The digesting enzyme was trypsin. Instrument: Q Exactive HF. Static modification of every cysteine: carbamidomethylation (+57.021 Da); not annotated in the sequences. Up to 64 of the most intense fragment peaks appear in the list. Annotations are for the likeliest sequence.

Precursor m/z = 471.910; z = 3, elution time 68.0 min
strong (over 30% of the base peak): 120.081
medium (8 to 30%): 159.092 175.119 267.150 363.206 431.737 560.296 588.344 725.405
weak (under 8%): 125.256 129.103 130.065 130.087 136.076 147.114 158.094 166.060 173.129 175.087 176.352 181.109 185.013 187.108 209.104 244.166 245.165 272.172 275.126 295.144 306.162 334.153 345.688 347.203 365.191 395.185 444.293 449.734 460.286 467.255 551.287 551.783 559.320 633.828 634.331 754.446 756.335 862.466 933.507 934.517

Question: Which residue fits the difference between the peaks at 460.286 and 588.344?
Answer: Here the gap is 128.058, a match for glutamine (Q) with its residue mass of 128.059.

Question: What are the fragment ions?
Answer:
mz,ion
120.08,imm F
725.41,y6
267.15,a2
431.74,y7++
588.34,y5
159.09,imm W
560.30,y9++
175.12,y1
363.21,y6++
467.26,y8++
209.10,int(AH)
460.29,y4
395.19,int(WAH)
275.13,int(HH)
551.78,y9-NH3++
862.47,y7
633.83,y10++
334.15,int(FW)
934.52,y8 13C
933.51,y8
347.20,y3
306.16,int(FW-CO)
181.11,int(AH-CO)
551.29,y9-H2O++
158.09,y1-NH3
295.14,b2

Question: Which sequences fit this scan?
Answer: {"FFWAHHQLTAR": "confident, 99%"}

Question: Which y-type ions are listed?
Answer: y1, y3, y4, y5, y6, y7, y8, y9 and y10.

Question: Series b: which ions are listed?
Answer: b2.

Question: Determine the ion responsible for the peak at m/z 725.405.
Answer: m/z 725.405 represents y6, namely the last 6 residues (HQLTAR), charge 1+.

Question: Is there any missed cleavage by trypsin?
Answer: There are none.